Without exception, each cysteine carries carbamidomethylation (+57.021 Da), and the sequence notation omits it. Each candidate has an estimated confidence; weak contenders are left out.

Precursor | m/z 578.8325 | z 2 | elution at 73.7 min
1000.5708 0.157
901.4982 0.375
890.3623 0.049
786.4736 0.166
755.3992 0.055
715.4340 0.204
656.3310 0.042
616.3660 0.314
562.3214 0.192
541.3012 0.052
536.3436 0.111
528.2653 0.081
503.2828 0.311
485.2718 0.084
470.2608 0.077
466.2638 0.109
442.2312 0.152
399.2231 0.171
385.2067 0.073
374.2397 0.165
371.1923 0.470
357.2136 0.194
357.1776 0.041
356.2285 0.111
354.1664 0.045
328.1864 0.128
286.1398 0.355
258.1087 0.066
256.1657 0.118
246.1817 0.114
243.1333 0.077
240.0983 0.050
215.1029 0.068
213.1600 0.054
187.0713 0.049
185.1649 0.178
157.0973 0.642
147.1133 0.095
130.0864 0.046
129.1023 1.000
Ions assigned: y1 +K 147.1133, y2 +V 246.1817, y3 +Q 374.2397, y4 +E 503.2828, y5 +I 616.3660, y6 +V 715.4340, y7 +A 786.4736, y8 +D 901.4982, y9 +V 1000.5708, b1 +[Carbamyl]-I 157.0973, b2 +V 256.1657, b3 +D 371.1923, b4 +A 442.2312, b5 +V 541.3012, y1-NH3 130.0864, y3-H2O 356.2285, y3-NH3 357.2136, y4-H2O 485.2718, a1 129.1023, VI-CO internal 185.1649, DA internal 187.0713, VI internal 213.1600, VD internal 215.1029, EQ-H2O internal 240.0983, IE internal 243.1333, EQ internal 258.1087, VDA internal 286.1398, EQV internal 357.1776, VDAV internal 385.2067, DAVI internal 399.2231, VIEQ internal 470.2608
Putative peptide: [Carbamyl]-IVDAVIEQVK
Confidence in the match: 99%
Modifications: carbamylation on the N-terminus
Theoretical neutral mass: 1155.6499 Da
Precursor mass error: +0.4 ppm
Explained intensity: 88%
From protein: A-kinase anchor protein 13 (AKAP13, Q12802)
Organism: Homo sapiens
Order not fixed by the main ion series: none

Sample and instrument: The specimen is from Homo sapiens. Sample conditions: clinical group: histologically normal; time: adult; material: monocytes; extract: basic reversed-phase peptide fractionation; method: basic reversed-phase fractionation, LTQ Orbitrap Elite; fraction: 25. Digestion: trypsin. Fragmentation = HCD.